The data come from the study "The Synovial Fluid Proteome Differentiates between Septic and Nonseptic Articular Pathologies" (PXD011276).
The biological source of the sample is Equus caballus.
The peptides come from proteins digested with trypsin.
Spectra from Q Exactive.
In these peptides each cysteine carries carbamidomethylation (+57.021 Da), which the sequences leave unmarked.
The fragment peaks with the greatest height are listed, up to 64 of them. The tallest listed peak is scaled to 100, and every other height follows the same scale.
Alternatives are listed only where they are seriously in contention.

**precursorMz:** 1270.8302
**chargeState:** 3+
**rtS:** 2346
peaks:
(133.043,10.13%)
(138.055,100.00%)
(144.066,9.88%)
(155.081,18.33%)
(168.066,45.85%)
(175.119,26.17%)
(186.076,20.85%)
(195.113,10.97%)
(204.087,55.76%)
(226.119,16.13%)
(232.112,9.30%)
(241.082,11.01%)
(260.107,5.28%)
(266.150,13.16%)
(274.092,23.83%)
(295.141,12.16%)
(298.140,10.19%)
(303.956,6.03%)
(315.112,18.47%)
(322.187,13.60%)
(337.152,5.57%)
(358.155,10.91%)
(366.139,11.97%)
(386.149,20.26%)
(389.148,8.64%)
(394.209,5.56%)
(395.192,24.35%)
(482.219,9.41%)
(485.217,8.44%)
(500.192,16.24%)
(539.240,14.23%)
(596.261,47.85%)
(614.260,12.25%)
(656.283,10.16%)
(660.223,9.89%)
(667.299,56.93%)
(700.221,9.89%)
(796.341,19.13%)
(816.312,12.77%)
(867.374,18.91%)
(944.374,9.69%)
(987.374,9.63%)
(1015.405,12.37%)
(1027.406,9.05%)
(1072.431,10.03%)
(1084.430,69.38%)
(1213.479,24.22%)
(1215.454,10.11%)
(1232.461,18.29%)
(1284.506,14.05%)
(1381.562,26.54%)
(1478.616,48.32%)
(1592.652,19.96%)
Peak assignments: 175.119 -> y1, 322.187 -> y2, 482.219 -> y3, 539.240 -> y4, 596.261 -> y5, 667.299 -> y6, 796.341 -> y7, 867.374 -> y8, 1027.406 -> y9, 1084.430 -> y10, 1213.479 -> y11, 1284.506 -> y12, 1381.562 -> y13, 1478.616 -> y14, 1592.652 -> y16, 315.112 -> b3, 660.223 -> b6, 816.312 -> b8, 944.374 -> b9, 1015.405 -> b10, 1072.431 -> b11, 1232.461 -> b12, 700.221 -> b7-17, 133.043 -> a1, 155.081 -> int PG, 195.113 -> int PP, 226.119 -> int PGA, 232.112 -> int CV-28, 260.107 -> int CV, 266.150 -> int PPA, 298.140 -> int PAE, 386.149 -> int AGCP, 389.148 -> int CVE, 395.192 -> int PPAE, 485.217 -> int PGACV, 500.192 -> int PGCGQ, 614.260 -> int PGACVE
First choice: CPGCGQGVQAGCPGACVEEEDGGPPAEGCAEAGGCFR
Chance of being right: 99%
Mods: only the fixed ones | Molecular formula: C149H228N48O58S6 | Calculated monoisotopic mass: 3809.4691 Da | Precursor mass error: -0.1 ppm | Matched intensity: 67% | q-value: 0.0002 | From protein: Insulin-like growth factor-binding protein 6 (IGFBP6, A0A9L0RQ35) | Protein positions: 58-94 | Organism: Equus caballus | Neutral mass: 3809.469 Da